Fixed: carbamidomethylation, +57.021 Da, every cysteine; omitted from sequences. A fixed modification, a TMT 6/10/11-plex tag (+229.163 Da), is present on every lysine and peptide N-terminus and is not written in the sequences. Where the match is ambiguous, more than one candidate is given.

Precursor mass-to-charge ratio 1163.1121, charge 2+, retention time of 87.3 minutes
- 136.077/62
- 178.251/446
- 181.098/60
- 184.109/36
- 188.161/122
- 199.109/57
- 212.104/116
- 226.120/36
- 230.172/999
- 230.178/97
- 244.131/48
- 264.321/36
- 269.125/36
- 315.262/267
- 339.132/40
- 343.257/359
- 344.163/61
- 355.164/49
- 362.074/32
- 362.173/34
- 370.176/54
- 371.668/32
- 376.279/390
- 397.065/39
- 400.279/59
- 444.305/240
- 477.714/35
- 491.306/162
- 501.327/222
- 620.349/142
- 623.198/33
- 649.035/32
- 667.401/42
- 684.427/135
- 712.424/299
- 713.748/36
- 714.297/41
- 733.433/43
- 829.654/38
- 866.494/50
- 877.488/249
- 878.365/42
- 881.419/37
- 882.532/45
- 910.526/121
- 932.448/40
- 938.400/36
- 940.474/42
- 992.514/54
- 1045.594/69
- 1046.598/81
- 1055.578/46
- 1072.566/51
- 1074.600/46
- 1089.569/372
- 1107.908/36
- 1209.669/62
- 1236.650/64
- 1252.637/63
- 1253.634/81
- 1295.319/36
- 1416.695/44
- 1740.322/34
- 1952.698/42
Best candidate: ITGPNPTYYPDGSIEDK, probability 0.99
PTMs: only the fixed ones
Formula: C99[13C]8H163N21[15N]2O34
Share of listed intensity explained: 70%
Backbone bonds with an ion: 13 of 16
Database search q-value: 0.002
Taxon: Desulfitobacterium hafniense
Observed mass: 2324.210 Da
Fragment assignments:
- 136.077/62 = imm. Y
- 178.251/446 = none
- 181.098/60 = int(PT-H2O)
- 184.109/36 = int(PN-CO)
- 188.161/122 = none
- 199.109/57 = int(PT)
- 212.104/116 = int(PN)
- 226.120/36 = none
- 230.172/999 = cleaved tag
- 230.178/97 = none
- 244.131/48 = none
- 264.321/36 = none
- 269.125/36 = int(GPN)
- 315.262/267 = a1
- 339.132/40 = none
- 343.257/359 = b1
- 344.163/61 = int(PTY-H2O)
- 355.164/49 = none
- 362.074/32 = none
- 362.173/34 = int(PTY)
- 370.176/54 = int(TGPN)
- 371.668/32 = none
- 376.279/390 = y1
- 397.065/39 = none
- 400.279/59 = none
- 444.305/240 = b2
- 477.714/35 = none
- 491.306/162 = y2
- 501.327/222 = b3
- 620.349/142 = y3
- 623.198/33 = none
- 649.035/32 = none
- 667.401/42 = none
- 684.427/135 = a5
- 712.424/299 = b5
- 713.748/36 = none
- 714.297/41 = none
- 733.433/43 = y4
- 829.654/38 = none
- 866.494/50 = none
- 877.488/249 = y6
- 878.365/42 = none
- 881.419/37 = none
- 882.532/45 = a7
- 910.526/121 = b7
- 932.448/40 = none
- 938.400/36 = none
- 940.474/42 = none
- 992.514/54 = y7
- 1045.594/69 = none
- 1046.598/81 = none
- 1055.578/46 = b8-H2O
- 1072.566/51 = none
- 1074.600/46 = none
- 1089.569/372 = y8
- 1107.908/36 = none
- 1209.669/62 = none
- 1236.650/64 = b9
- 1252.637/63 = y9
- 1253.634/81 = y9 isotope
- 1295.319/36 = none
- 1416.695/44 = none
- 1740.322/34 = none
- 1952.698/42 = none

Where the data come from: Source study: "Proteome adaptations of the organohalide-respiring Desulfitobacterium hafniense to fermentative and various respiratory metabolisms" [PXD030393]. organism=Desulfitobacterium hafniense DCB-2. Experimental condition: strain: DCB-2; material: cells; extract: OFF-Gel peptide fraction; fraction: 01. Protease used: trypsin. Note that the data were acquired on Orbitrap Fusion Lumos with HCD fragmentation.